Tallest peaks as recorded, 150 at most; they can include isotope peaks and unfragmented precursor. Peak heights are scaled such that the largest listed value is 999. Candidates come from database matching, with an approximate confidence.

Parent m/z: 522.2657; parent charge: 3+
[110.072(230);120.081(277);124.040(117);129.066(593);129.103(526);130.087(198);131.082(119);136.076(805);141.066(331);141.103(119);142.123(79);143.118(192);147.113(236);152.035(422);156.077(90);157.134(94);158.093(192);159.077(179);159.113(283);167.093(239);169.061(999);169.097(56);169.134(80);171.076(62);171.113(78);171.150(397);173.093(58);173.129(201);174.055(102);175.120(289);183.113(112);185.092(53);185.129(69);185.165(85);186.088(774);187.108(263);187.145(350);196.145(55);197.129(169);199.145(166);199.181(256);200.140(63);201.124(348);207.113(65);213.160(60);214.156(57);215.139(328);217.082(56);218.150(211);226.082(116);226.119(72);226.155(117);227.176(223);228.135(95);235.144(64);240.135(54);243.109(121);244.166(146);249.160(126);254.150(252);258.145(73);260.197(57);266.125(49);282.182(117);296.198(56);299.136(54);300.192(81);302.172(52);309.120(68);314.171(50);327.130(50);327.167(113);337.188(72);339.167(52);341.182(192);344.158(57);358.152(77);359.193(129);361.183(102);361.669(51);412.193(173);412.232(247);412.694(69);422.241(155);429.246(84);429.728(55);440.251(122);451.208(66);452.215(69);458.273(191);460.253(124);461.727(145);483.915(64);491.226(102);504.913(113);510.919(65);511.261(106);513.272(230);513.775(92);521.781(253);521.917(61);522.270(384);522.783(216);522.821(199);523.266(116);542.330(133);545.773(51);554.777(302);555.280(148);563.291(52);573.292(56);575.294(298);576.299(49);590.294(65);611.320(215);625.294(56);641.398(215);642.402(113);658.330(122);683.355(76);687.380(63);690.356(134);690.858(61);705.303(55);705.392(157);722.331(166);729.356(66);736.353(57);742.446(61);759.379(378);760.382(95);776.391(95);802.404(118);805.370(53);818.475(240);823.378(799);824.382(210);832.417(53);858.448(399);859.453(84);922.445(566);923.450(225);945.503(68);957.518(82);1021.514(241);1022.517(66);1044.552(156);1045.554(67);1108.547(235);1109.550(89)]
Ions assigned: y1 147.113 | y2 218.150 | y3 412.232 | y4 575.294 | y5 722.331 | y5^2 361.669 | y6 823.378 | y6^2 412.193 | y7 922.445 | y7^2 461.727 | y8 1021.514 | y8^2 511.261 | y9 1108.547 | y9^2 554.777 | y10^2 611.320 | y12^2 690.356 | b2 186.088 | b3 243.109 | b4 344.158 | y1-18 129.103 | y1-17 130.087 | y2-18 200.140 | y2-17 201.124 | y5-64 658.330 | y5-17 705.303 | y6-64 759.379 | y6-18 805.370 | y7-64 858.448 | y7-64^2 429.728 | y8-64 957.518 | y9-64 1044.552 | y9-18^2 545.773 | b2-17 169.061 | b3-17 226.082 | b4-17 327.130 | a2 158.093 | int LSV-18 282.182 | int LSV 300.192 | int TLS 302.172 | int GTLS 359.193 | imm(H) 110.072 | imm(Y) 136.076 | y6^2 13C 412.694 | y9^2 13C 555.280 | y4 13C 576.299 | y12^2 13C 690.858 | y6-64 13C 760.382 | y6 13C 824.382 | y7-64 13C 859.453 | y7 13C 923.450 | y8 13C 1022.517 | y9-64 13C 1045.554 | y9 13C 1109.550
Peptide: GQGTLSVVTM(ox)YH(cam)AK 0.90
Modifications: oxidation on M10 and carbamidomethylation on H12 | Chemical formula: C67H109N19O22S | Precursor error: +2.4 ppm | Intensity explained: 47% | Backbone bonds with an ion: 12 of 13

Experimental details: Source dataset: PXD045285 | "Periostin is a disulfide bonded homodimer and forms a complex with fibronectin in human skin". The analysed material came from Homo sapiens. enzyme=trypsin. Fragmentation: HCD; instrument: Orbitrap Eclipse.